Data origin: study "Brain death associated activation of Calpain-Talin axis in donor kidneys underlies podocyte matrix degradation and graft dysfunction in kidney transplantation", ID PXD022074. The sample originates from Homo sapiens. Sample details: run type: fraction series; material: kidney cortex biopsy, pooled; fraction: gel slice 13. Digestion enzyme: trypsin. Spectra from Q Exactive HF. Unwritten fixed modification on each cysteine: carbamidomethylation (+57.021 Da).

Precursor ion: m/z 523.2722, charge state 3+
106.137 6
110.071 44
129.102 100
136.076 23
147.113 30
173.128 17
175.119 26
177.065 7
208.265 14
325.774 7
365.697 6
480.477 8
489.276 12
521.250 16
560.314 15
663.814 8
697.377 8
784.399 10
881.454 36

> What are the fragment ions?
H immonium	110.071
y8	881.454
y1	175.119
y9++	521.250
y5	560.314
y4	489.276
b7	784.399
y6	697.377
y12++	663.814

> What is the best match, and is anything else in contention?
KLGVECPSHASINR, secure, 99%

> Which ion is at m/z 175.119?
The annotation at m/z 175.119 is y1, which stands for the last residue (R), charge 1+.

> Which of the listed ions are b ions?
b7.

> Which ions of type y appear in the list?
y1, y4, y5, y6, y8, y9 and y12.

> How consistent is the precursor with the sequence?
Referenced to the computed m/z of 523.2718, the error is +0.7 ppm.